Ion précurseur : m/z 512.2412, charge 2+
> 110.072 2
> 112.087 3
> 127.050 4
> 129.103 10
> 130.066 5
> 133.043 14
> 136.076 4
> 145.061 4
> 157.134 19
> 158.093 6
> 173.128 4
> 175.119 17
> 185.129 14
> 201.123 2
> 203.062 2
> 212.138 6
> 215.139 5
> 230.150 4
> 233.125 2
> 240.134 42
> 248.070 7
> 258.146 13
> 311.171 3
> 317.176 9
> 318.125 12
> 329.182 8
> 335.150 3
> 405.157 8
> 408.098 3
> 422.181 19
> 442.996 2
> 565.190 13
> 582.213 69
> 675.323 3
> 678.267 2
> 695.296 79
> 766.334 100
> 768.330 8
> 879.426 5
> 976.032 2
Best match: GSIALC(+57.02)SC(+57.02)R 0.99
PTMs: carbamidomethylation on C6 and carbamidomethylation on C8
Molecular formula: C39H70N14O14S2
Matched intensity: 89%
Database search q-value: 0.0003
Precursor neutral mass: 1022.468 Da
Residues the ladder does not order: G1-S2
Annotated peaks:
> 110.072 2 "none"
> 112.087 3 "imm. R-NH3"
> 127.050 4 "b2-H2O"
> 129.103 10 "none"
> 130.066 5 "none"
> 133.043 14 "imm. C(cam)"
> 136.076 4 "none"
> 145.061 4 "b2"
> 157.134 19 "int. IA-CO"
> 158.093 6 "y1-NH3"
> 173.128 4 "int. SI-CO"
> 175.119 17 "y1"
> 185.129 14 "int. IA"
> 201.123 2 "int. SI"
> 203.062 2 "none"
> 212.138 6 "none"
> 215.139 5 "none"
> 230.150 4 "a3"
> 233.125 2 "none"
> 240.134 42 "b3-H2O"
> 248.070 7 "int. C(+57.02)S"
> 258.146 13 "b3"
> 311.171 3 "b4-H2O"
> 317.176 9 "none"
> 318.125 12 "y2-NH3"
> 329.182 8 "b4"
> 335.150 3 "y2"
> 405.157 8 "y3-NH3"
> 408.098 3 "int. C(+57.02)SC(+57.02)"
> 422.181 19 "y3"
> 442.996 2 "none"
> 565.190 13 "y4-NH3"
> 582.213 69 "y4"
> 675.323 3 "none"
> 678.267 2 "y5-NH3"
> 695.296 79 "y5"
> 766.334 100 "y6"
> 768.330 8 "none"
> 879.426 5 "y7"
> 976.032 2 "none"

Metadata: The sample: material: cell pellet. Cleavage enzyme: trypsin. The measurements were made on Q Exactive.